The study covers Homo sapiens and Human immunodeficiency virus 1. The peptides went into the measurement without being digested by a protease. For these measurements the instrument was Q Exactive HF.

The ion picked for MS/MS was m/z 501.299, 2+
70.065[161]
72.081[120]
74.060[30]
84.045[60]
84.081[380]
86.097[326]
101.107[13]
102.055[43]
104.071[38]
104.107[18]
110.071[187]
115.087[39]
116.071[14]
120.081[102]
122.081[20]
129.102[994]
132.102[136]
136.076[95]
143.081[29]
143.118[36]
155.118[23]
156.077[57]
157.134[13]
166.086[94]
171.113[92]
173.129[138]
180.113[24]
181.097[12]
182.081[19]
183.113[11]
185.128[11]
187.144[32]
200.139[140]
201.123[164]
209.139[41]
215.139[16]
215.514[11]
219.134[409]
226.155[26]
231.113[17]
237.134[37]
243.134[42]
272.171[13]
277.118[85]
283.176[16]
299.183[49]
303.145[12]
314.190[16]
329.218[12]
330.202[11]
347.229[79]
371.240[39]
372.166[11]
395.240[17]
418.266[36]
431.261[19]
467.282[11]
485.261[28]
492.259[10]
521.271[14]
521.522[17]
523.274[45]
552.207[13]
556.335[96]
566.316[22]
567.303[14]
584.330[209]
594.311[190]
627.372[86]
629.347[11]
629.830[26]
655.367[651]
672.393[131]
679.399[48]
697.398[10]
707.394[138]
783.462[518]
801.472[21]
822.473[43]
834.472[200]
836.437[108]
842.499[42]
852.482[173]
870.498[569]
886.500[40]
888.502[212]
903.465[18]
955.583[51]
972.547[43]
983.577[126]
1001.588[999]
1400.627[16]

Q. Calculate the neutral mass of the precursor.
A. Take the m/z, subtract 1.00728, multiply what remains by 2, and you get 1000.583 Da.

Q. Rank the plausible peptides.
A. AARWVAKSL
Estimated probability: 0.99
Other possibilities: n/a

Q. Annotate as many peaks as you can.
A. 72.08 -> immonium V, 84.08 -> immonium K-NH3, 86.10 -> immonium L/I, 101.11 -> immonium K, 115.09 -> a2, 132.10 -> y1, 143.08 -> b2, 201.12 -> y2-H2O, 219.13 -> y2, 243.13 -> b4 2+, 299.18 -> b3, 329.22 -> y3-H2O, 330.20 -> y3-NH3, 347.23 -> y3, 418.27 -> y4, 485.26 -> b4, 556.34 -> a5, 566.32 -> b5-H2O, 567.30 -> b5-NH3, 584.33 -> b5, 627.37 -> a6, 655.37 -> b6, 783.46 -> b7, 842.50 -> a8, 852.48 -> b8-H2O, 870.50 -> b8, 1001.59 -> precursor

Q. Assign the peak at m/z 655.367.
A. The ion b6 gives the peak at m/z 655.367; it corresponds to the first 6 residues (AARWVA), charge 1+.

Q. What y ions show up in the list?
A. y1, y2, y3 and y4.

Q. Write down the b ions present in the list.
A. b2, b3, b4, b5, b6, b7 and b8.

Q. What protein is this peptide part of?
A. S-adenosylmethionine synthase isoform type-1 (MAT1A, Q00266, Homo sapiens), residues 297 to 305; number of other genes with the same peptide: 1.